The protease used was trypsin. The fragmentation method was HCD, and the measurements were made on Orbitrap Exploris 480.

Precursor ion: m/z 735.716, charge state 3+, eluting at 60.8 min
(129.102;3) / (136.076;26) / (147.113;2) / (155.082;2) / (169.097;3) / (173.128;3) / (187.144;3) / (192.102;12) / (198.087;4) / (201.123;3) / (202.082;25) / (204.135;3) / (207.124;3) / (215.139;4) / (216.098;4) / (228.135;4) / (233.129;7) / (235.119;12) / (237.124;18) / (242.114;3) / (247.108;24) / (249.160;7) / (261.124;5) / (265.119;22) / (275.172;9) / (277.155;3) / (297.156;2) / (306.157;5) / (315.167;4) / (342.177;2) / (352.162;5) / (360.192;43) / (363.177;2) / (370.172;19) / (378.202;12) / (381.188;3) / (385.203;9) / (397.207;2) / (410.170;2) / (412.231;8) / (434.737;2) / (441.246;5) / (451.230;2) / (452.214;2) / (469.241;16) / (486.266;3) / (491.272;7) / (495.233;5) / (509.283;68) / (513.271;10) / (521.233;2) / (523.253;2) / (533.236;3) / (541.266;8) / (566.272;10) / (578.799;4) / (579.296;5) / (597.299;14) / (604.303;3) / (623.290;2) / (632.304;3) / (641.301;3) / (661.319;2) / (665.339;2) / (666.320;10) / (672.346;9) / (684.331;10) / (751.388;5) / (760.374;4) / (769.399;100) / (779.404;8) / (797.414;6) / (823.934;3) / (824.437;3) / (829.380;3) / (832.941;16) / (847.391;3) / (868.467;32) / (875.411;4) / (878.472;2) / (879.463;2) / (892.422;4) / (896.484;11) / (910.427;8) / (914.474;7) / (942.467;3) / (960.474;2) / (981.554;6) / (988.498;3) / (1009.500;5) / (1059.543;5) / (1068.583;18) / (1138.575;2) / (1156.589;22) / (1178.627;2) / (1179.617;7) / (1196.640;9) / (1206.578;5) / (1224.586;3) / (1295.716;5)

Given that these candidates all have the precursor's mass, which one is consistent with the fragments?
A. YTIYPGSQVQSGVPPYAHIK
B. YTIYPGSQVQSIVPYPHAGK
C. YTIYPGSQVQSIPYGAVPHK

B.

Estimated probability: 0.99
Annotation: 129.10 -> y1-H2O, 136.08 -> immonium Y, 147.11 -> y1, 155.08 -> internal PG, 173.13 -> internal SI-CO, 187.14 -> internal TI-CO, 198.09 -> internal SQ-H2O, 201.12 -> internal SI, 204.14 -> y2, 207.12 -> internal PH-CO, 215.14 -> internal TI, 216.10 -> internal SQ, 228.14 -> internal QV, 233.13 -> internal YP-CO, 235.12 -> internal PH, 237.12 -> a2, 242.11 -> internal PGS, 247.11 -> b2-H2O, 249.16 -> internal IY-CO, 261.12 -> internal YP, 265.12 -> b2, 275.17 -> y3, 277.16 -> internal IY, 306.16 -> internal PHA, 360.19 -> b3-H2O, 363.18 -> internal PHAG, 370.17 -> internal PGSQ, 378.20 -> b3, 385.20 -> y7 2+, 412.23 -> y4, 434.74 -> y8 2+, 469.24 -> internal PGSQV, 495.23 -> internal PYPH, 509.28 -> y5, 513.27 -> a4, 523.25 -> b4-H2O, 541.27 -> b4, 566.27 -> internal PYPHA, 597.30 -> internal PGSQVQ, 623.29 -> internal PYPHAG, 672.35 -> y6, 769.40 -> y7, 823.93 -> y16-H2O 2+, 824.44 -> y16-H2O 2+ iso1, 832.94 -> y16 2+, 868.47 -> y8, 892.42 -> b8-H2O, 910.43 -> b8, 914.47 -> y17 2+, 981.55 -> y9, 1009.50 -> b9, 1068.58 -> y10, 1178.63 -> y11-H2O, 1179.62 -> y11-NH3, 1196.64 -> y11, 1206.58 -> b11-H2O, 1224.59 -> b11, 1295.72 -> y12
Further peaks fit a co-eluting peptide: SNIPALSEYVYSK (2+), giving 202.08 -> b2, 315.17 -> b3, 397.21 -> y3, 875.41 -> y7, 988.50 -> y8, 1156.59 -> y10